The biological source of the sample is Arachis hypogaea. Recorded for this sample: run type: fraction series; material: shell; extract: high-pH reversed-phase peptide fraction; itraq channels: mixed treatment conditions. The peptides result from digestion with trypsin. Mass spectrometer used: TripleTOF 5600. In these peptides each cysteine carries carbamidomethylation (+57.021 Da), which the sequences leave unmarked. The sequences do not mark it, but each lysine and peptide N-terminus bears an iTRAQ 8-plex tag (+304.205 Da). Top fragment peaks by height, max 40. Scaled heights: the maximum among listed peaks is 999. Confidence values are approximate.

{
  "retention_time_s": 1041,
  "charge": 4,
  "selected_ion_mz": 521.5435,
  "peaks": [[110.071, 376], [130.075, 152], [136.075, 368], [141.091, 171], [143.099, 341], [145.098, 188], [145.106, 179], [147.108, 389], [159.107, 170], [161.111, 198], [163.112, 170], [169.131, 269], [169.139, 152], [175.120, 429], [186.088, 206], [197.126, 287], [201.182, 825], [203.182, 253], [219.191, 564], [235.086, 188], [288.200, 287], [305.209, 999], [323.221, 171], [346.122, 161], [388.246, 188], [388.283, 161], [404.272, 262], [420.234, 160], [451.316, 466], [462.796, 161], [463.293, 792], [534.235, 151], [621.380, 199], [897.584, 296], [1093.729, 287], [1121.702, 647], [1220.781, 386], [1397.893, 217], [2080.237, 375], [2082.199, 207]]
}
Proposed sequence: TSKPVVIADCGQLS
Confidence: about even, 60%
Alternatives: none
Explained peaks: y13++++ at 420.234; b3++ at 463.293; b5+ at 1121.702; b6+ at 1220.781; a3+ at 897.584